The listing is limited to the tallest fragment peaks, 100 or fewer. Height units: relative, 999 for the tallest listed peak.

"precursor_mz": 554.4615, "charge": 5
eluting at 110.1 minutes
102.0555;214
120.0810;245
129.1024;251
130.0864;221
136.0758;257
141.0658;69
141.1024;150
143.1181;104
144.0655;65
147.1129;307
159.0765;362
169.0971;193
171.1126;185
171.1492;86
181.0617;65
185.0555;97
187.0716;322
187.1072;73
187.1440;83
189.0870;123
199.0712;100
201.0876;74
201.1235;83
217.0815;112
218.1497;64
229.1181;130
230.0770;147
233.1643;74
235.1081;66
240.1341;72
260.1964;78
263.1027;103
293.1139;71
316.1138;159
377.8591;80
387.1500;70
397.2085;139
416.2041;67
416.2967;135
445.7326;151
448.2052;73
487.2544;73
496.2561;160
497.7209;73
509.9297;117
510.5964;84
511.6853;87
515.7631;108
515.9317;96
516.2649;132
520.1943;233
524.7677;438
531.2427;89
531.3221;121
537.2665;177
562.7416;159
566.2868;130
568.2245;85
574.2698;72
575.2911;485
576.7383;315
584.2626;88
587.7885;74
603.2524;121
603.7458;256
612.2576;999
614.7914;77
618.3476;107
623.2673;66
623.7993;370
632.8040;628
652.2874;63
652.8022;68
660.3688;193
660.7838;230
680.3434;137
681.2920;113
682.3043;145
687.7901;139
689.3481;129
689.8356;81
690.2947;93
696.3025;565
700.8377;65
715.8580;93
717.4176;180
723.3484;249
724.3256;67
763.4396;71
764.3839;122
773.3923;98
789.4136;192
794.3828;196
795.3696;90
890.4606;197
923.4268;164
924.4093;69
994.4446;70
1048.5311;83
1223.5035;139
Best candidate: DNGEFSHHDLAPALDTGTTEEDRLK (confidence 99%)
Formula: C116H178N34O45
Calculated monoisotopic mass: 2767.2685 Da
Mass error: +0.9 ppm
Explained intensity: 70%
Species: Homo sapiens
Peaks accounted for: 612.2576 [b_11++]; 632.8040 [y_11++]; 696.3025 [b_13++]; 575.2911 [y_10++]; 524.7677 [y_9++]; 623.7993 [y_11-H2O++]; 159.0765 [internal-TG]; 187.0716 [internal-GE]; 576.7383 [b_10++]; 147.1129 [y_1]; 603.7458 [b_11-NH3++]; 129.1024 [y_1-H2O]; 120.0810 [immonium F]; 520.1943 [b_9++]; 660.7838 [b_12++]; 130.0864 [y_1-NH3]; 102.0555 [immonium E]; 890.4606 [y_7]; 169.0971 [internal-AP]; 660.3688 [y_5]; 789.4136 [y_6]; 923.4268 [precursor+++]; 496.2561 [y_8++]; 445.7326 [y_7++]; 141.1024 [internal-AP-CO]; 230.0770 [b_2]; 1223.5035 [b_11]; 687.7901 [b_13-NH3++]; 397.2085 [internal-DLAP]; 680.3434 [y_12-H2O++]; 416.2967 [y_3]; 516.2649 [y_14+++ M+1]; 566.2868 [y_10-H2O++]; 229.1181 [internal-DL]; 689.3481 [y_12++]; 189.0870 [internal-DT-CO]; 764.3839 [y_14-H2O++]; 603.2524 [b_11-H2O++]; 531.3221 [y_4]; 217.0815 [internal-DT]; 515.7631 [y_9-H2O++]; 199.0712 [internal-DT-H2O]; 773.3923 [y_14++]; 515.9317 [y_14+++]; 715.8580 [y_13-H2O++]; 511.6853 [b_9-NH3++]; 568.2245 [b_10-NH3++]; 201.1235 [internal-DL-CO]; 1048.5311 [y_9]; 260.1964 [y_2]; 487.2544 [y_8-H2O++]; 240.1341 [internal-APA]; 141.0658 [internal-TG-H2O]; 235.1081 [internal-FS]

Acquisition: The sample comes from Homo sapiens. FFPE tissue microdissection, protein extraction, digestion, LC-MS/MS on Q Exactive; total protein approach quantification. The peptides come from proteins digested with trypsin. For these spectra the fragmentation method was HCD.